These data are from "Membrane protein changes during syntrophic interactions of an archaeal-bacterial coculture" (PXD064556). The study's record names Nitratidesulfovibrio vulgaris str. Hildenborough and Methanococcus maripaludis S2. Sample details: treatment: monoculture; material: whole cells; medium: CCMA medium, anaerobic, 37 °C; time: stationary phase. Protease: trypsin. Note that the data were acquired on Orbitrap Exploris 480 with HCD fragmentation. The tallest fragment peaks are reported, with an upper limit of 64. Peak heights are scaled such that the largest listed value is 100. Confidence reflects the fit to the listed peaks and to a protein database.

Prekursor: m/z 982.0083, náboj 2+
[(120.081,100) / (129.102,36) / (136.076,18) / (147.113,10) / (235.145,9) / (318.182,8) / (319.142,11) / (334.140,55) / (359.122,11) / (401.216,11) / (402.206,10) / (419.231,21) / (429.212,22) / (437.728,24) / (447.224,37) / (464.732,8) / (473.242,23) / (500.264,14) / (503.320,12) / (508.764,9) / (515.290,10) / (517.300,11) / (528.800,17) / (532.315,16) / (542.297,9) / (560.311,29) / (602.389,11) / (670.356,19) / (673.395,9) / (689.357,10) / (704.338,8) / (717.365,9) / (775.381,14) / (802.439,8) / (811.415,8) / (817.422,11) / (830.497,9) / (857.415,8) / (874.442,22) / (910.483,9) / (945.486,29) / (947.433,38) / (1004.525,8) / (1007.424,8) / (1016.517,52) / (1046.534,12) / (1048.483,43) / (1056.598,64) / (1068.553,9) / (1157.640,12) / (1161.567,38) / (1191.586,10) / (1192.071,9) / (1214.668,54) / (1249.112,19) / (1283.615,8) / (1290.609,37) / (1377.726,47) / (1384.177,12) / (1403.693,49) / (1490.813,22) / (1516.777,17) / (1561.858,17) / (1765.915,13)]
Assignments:
120.081	immonium F
334.140	b3
1403.693	y12
1048.483	y9
1161.567	y10
947.433	y8
447.224	b4
1290.609	y11
129.102	y1-H2O
560.311	b5
429.212	b4-H2O
419.231	a4
1516.777	y13
532.315	a5
775.381	y6
517.300	y4
147.113	y1
542.297	b5-H2O
673.395	b6
802.439	b7
318.182	int GFL
First choice: EGFLILELTGDEEQIEK (99%)
Modified residues: none
Calculated monoisotopic mass: 1961.9834 Da
Precursor mass error: +9.5 ppm
Bonds covered: 10 of 16
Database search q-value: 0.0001
Source protein: Ferredoxin (MMP1358, Q6LXJ2)
Measured neutral mass: 1962.002 Da
Order not fixed by the main ion series: E1-F3, G10-D11, Q14-E16